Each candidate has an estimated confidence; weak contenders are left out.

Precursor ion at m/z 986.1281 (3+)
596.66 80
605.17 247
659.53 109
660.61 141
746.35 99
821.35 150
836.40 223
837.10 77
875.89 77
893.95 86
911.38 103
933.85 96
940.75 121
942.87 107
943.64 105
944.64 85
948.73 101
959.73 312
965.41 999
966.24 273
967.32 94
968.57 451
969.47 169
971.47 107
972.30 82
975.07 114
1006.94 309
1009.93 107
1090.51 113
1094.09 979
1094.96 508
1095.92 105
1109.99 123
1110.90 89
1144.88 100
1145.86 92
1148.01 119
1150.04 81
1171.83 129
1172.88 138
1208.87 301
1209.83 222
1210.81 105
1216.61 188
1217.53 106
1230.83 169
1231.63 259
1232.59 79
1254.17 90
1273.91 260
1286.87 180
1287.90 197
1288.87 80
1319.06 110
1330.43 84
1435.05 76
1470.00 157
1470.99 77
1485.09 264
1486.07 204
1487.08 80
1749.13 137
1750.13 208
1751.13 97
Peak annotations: 659.53 y5, 1208.87 y11, 942.87 y17²⁺, 1148.01 y20²⁺, 746.35 b14²⁺, 1150.04 b22²⁺, 971.47 b18-H2O²⁺, 1209.83 y11 M+1
Assignment: GGLALNHDFFVDFGEEPNGPALAHEM[+15.9949]R (good, 90%)
PTMs: oxidation on M26
Mass error: +0.5 ppm
Backbone bonds with an ion: 5 of 26
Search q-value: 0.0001
Source protein: Methanethiol oxidase (SELMODRAFT_271613, D8SIT4)
Order taken from the database: G1-H7, D8-F10, V11-G14, P17-L22, A23-R27

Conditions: The sample material stems from Selaginella moellendorffii. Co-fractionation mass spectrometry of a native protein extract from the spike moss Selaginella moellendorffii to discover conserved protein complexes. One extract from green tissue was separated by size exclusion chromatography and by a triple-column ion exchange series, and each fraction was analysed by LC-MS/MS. Conditions of this sample: run type: fraction series; material: green tissue; extract: native protein extract, size exclusion chromatography; fraction: SEC fraction 26. Peptides were produced with trypsin as the protease. Tandem mass spectra were obtained on Orbitrap Fusion Lumos. Low-resolution MS/MS; allow 0.5 m/z on fragment masses.